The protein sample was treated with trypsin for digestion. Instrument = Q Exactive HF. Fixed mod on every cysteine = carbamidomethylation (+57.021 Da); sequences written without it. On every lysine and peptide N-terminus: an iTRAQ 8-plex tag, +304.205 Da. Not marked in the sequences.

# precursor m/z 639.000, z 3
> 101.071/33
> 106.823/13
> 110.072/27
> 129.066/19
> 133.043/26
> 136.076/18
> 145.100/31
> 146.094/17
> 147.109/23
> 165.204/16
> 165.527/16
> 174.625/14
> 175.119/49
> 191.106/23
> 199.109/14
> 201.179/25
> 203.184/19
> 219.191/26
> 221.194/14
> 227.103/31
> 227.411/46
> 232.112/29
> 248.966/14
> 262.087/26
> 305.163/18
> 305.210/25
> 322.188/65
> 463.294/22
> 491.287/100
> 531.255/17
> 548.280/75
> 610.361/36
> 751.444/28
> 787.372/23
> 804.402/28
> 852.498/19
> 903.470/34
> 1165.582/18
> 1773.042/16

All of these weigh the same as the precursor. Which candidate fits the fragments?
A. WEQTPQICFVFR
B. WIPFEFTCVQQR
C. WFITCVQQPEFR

C. Matched b and y ions per candidate: 3 for A, 2 for B and 8 for C.

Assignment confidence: very strong, 99%
Ion assignments: 491.287 is b1+, 548.280 is y4+, 322.188 is y2+, 175.119 is y1+, 610.361 is a2+, 903.470 is y7+, 101.071 is immonium Q, 227.103 is int PE, 804.402 is y6+, 751.444 is b3+, 133.043 is immonium C(cam), 262.087 is int TC, 787.372 is y6-NH3+, 463.294 is a1+, 852.498 is b4+, 305.163 is y2-NH3+, 531.255 is y4-NH3+, 199.109 is int PE-CO